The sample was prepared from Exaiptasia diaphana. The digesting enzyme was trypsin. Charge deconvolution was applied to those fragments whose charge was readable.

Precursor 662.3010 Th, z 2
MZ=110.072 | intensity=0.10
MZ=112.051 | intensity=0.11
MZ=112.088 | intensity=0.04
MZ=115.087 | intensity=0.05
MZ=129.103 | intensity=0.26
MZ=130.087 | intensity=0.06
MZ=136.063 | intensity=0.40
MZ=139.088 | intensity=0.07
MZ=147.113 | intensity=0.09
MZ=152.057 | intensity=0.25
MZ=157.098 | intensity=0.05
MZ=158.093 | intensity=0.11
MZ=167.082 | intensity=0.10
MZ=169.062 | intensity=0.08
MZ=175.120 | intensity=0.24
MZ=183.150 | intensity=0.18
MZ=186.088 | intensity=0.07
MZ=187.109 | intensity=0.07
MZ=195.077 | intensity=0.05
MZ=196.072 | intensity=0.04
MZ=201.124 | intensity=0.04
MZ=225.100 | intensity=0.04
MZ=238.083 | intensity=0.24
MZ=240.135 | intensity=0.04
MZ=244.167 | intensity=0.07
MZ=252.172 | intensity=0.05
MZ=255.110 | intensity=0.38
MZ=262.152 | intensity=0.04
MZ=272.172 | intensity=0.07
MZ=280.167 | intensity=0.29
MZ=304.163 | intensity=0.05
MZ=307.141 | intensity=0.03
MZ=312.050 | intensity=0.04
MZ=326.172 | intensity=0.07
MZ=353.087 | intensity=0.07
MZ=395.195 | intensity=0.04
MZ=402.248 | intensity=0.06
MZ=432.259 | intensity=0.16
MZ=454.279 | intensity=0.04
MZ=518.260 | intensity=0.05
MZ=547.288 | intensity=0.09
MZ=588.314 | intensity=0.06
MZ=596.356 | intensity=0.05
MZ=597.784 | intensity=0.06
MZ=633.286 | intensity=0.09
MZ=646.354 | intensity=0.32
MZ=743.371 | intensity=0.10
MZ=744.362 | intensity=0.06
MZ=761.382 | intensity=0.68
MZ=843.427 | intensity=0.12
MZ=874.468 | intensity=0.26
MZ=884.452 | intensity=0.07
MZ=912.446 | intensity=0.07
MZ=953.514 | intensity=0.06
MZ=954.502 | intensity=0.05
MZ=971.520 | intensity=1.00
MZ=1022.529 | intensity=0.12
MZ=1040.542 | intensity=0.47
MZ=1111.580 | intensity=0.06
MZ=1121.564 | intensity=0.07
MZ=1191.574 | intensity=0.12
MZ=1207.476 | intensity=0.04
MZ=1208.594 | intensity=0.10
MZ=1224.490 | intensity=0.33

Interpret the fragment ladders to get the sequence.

At charge 2+, a precursor m/z of 662.3010 gives a neutral mass of 1322.587 Da.

Series: y; read from: C-terminus; start: water plus a proton (19.018):
y1 147.113: +128.095 = K
y3 432.259: +285.146 = possibly E + R, or V + W
y4 547.288: +115.029 = D
y5 646.354: +99.066 = V
y6 761.382: +115.028 = D
y7 874.468: +113.086 = L/I
y8 971.520: +97.052 = P
Delta (MH+ - last y): 352.07 = a gap, left open

Take a proton (1.007) as the start and read the b series from the N-terminus:
b2 186.088: +185.081 = possibly A + N, or G + Q
b3 353.087: +166.999 = S(+79.97)

So far the sequence reads <gap 185.081>S(ph)PLDVD<gap 285.146>K, with masses in place of the unread parts. Each L may be isoleucine.

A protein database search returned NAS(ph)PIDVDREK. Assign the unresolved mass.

- NA: calculated 185.080, observed 185.081
- RE: calculated 285.144, observed 285.146
Total: 1322.587 Da calculated, 1322.587 Da from the precursor.

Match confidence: near certain
Annotation:
m/z 147.113: y1
m/z 432.259: y3
m/z 547.288: y4
m/z 646.354: y5
m/z 761.382: y6
m/z 874.468: y7
m/z 971.520: y8
m/z 186.088: b2
m/z 353.087: b3
m/z 129.103: y1-H2O
m/z 130.087: y1-NH3
m/z 743.371: y6-H2O
m/z 744.362: y6-NH3
m/z 953.514: y8-H2O
m/z 954.502: y8-NH3
m/z 1040.542: y9-H3PO4
m/z 1111.580: y10-H3PO4
m/z 169.062: b2-NH3
m/z 255.110: b3-H3PO4
m/z 158.093: a2
m/z 326.172: int(PID)
m/z 112.088: immonium R-NH3